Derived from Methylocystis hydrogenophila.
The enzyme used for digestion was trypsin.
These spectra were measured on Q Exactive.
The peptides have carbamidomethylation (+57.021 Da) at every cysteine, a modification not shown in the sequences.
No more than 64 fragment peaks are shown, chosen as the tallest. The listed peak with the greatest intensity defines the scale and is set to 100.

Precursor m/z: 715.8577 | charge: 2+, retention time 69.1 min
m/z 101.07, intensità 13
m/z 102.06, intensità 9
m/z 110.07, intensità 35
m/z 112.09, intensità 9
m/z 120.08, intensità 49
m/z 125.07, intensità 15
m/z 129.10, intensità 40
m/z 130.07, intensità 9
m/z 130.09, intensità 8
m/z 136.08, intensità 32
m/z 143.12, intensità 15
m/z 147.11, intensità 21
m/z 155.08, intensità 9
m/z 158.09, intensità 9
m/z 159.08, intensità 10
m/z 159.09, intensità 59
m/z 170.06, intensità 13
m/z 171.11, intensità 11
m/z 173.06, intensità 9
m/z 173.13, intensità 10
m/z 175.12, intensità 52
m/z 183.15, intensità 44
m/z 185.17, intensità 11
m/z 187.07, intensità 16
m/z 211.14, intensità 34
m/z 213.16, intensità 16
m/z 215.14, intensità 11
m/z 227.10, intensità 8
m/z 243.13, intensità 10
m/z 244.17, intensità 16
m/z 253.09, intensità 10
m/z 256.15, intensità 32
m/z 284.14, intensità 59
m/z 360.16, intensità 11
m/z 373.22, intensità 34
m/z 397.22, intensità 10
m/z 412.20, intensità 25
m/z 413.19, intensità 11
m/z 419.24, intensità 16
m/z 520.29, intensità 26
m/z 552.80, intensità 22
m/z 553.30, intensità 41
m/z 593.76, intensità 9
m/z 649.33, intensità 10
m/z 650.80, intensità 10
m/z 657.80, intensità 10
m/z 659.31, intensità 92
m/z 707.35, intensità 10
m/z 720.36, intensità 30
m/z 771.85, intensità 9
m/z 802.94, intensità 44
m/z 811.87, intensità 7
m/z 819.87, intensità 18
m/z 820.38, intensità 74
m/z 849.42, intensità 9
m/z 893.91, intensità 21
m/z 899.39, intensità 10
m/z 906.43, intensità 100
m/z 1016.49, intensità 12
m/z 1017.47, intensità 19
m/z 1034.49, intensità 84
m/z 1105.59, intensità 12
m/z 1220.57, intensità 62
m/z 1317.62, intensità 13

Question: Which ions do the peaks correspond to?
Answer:
y1: 175.12
y3: 419.24
y4: 520.29
y5: 649.33
y6: 720.36
y7: 849.42
y8: 906.43
y9: 1034.49
y10: 1220.57
y11: 1317.62
y11²⁺: 659.31
b2: 211.14
b3: 397.22
y1-NH3: 158.09
y9-H2O: 1016.49
y9-NH3: 1017.47
y11-NH3²⁺: 650.80
a2: 183.15
int GE-CO: 159.08
int GE: 187.07
int PW-CO: 256.15
int PW: 284.14
int PWQ: 412.20
imm. Q: 101.07
imm. E: 102.06
imm. R-NH3: 112.09
imm. F: 120.08
imm. W: 159.09

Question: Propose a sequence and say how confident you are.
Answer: IPWQGEAETPFR - 0.99